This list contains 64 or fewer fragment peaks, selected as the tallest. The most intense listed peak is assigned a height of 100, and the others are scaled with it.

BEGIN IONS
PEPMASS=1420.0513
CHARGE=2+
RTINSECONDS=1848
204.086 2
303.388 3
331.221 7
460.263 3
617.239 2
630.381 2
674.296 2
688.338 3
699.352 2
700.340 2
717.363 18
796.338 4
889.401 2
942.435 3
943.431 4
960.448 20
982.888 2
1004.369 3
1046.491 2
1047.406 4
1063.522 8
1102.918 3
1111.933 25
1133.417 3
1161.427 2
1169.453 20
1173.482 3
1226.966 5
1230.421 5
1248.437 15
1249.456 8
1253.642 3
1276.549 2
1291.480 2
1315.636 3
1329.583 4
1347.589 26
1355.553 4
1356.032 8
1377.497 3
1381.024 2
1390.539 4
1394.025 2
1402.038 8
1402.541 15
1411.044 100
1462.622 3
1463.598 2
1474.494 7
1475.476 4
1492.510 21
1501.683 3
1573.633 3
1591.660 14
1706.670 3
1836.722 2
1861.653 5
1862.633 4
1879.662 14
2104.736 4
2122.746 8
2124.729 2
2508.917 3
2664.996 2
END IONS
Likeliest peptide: EKEDDEEEEDEDASGGDQDQEERR, probability 99%
PTMs: none
Share of listed intensity explained: 81%
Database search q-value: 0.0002
From protein: Double-strand-break repair protein rad21 homolog (RAD21, O60216)
Residues: 532-555
Protein's organism: Homo sapiens
Precursor neutral mass: 2838.088 Da
Residues the ladder does not order: S14-D17, Q18-D19, Q20-E21
Labelled peaks:
- 331.221: y2
- 460.263: y3
- 717.363: y5
- 960.448: y7
- 1276.549: y11
- 1347.589: y12
- 674.296: y12²⁺
- 1462.622: y13
- 1591.660: y14
- 796.338: y14²⁺
- 1706.670: y15
- 982.888: y17²⁺
- 1047.406: y18²⁺
- 1111.933: y19²⁺
- 1169.453: y20²⁺
- 1226.966: y21²⁺
- 1291.480: y22²⁺
- 1355.553: y23²⁺
- 617.239: b5
- 1004.369: b8
- 1133.417: b9
- 1248.437: b10
- 1377.497: b11
- 1492.510: b12
- 1879.662: b17
- 2122.746: b19
- 2508.917: b22
- 2664.996: b23
- 699.352: y5-H2O
- 700.340: y5-NH3
- 942.435: y7-H2O
- 943.431: y7-NH3
- 1329.583: y12-H2O
- 1573.633: y14-H2O
- 1102.918: y19-H2O²⁺
- 1230.421: b10-H2O
- 1474.494: b12-H2O
- 1475.476: b12-NH3
- 1861.653: b17-H2O
- 1862.633: b17-NH3
- 2104.736: b19-H2O
- 1411.044: parent-H2O²⁺

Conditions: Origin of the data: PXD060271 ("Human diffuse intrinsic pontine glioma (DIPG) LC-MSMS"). Material from Homo sapiens was analysed. Sample details: material: cells; extract: anti-Flag immunoprecipitation. Cleavage enzyme: trypsin. For these measurements the instrument was Q Exactive HF and fragmentation was done by HCD.